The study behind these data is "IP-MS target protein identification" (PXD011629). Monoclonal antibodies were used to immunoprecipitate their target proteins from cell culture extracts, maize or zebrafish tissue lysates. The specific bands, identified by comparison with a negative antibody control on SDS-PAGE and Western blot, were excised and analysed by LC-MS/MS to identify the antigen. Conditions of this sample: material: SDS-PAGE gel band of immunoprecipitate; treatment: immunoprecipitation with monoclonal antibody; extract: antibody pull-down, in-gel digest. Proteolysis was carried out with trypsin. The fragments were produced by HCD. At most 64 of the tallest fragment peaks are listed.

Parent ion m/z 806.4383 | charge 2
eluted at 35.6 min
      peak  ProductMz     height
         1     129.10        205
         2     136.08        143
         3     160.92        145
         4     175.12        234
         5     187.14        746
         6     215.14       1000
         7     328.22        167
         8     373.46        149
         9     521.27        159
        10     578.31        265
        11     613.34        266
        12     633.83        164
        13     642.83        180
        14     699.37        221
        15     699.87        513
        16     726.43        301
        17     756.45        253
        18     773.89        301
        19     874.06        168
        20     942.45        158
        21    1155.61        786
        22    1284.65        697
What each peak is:
| m/z | ion |
|---|---|
| 175.12 | y1 +R |
| 613.34 | y5 |
| 726.43 | y6 +I |
| 1155.61 | y10 |
| 578.31 | y10++ |
| 1284.65 | y11 +E |
| 642.83 | y11++ |
| 699.37 | y12++ +I |
| 215.14 | b2 +TL |
| 328.22 | b3 +I |
| 633.83 | y11-H2O++ |
| 187.14 | a2 |
Proposed peptide: TLIEN[Deamidated]GEKITSLHR [70%]
Measured neutral mass: 1610.862 Da